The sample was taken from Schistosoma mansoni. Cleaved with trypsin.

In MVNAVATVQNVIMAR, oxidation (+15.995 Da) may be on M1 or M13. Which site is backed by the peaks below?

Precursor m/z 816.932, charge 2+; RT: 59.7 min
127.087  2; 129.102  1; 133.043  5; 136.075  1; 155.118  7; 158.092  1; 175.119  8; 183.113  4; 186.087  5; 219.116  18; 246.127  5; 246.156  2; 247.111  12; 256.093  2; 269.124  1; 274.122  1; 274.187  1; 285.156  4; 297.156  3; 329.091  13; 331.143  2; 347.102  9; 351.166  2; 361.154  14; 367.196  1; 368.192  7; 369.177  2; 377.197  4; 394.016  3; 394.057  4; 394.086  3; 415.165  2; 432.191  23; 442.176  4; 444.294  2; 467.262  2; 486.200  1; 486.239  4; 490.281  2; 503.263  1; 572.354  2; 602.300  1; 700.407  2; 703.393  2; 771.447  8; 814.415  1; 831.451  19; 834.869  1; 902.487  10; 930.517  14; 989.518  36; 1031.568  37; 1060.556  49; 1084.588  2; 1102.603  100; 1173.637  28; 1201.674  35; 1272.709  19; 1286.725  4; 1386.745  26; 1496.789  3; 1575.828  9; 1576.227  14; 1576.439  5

The modification sits at M1, so the peptide is M(+15.99)VNAVATVQNVIMAR. The modification must be on M1, not on M13, to fit y9 at 1031.568, y10 at 1102.603 and y11 at 1201.674.

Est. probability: 99%
Ions assigned: 175.119 y1, 246.156 y2, 377.197 y3, 490.281 y4, 703.393 y6, 831.451 y7, 930.517 y8, 1031.568 y9, 1102.603 y10, 1201.674 y11, 1272.709 y12, 1386.745 y13, 247.111 b2, 361.154 b3, 432.191 b4, 602.300 b6, 158.092 y1-NH3, 1084.588 y10-H2O, 183.113 b2-CH4SO, 297.156 b3-CH4SO, 368.192 b4-CH4SO, 415.165 b4-NH3, 467.262 b5-CH4SO, 219.116 a2, 186.087 int. NA, 285.156 int. VNA
Likely also present: EGC(+57.02)LLASMAQQGLVR, charge 2, m/z 816.91; its peaks: 274.187 y2, 347.102 b3, 444.294 y4, 572.354 y5, 700.407 y6, 771.447 y7, 902.487 y8, 989.518 y9, 1060.556 y10, 1173.637 y11, 1286.725 y12